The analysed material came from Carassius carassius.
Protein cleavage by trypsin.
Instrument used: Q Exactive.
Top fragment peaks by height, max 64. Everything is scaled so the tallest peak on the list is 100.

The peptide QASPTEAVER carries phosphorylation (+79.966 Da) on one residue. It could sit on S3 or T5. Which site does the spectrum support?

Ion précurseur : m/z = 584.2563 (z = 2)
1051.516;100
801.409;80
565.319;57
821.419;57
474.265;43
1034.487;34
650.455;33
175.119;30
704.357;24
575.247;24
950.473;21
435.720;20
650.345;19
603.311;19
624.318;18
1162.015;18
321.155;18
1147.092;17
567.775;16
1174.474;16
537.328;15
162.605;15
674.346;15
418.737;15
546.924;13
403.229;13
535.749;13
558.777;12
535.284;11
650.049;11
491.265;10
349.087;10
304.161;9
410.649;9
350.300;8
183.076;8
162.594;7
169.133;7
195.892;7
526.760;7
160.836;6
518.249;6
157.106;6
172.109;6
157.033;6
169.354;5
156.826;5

Evidence: y6 at 704.357 and y7 at 801.409. Fits S3. Does not fit T5. The modification is assigned to S3: QAS[Phospho]PTEAVER.

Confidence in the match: 0.99
Peak annotations:
801.41: y7
474.27: y4
175.12: y1
704.36: y6
575.25: prec-H2O 2+
435.72: y8-H3PO4 2+
603.31: y5
403.23: y3
349.09: b3-H2O
304.16: y2
183.08: b2-NH3
172.11: a2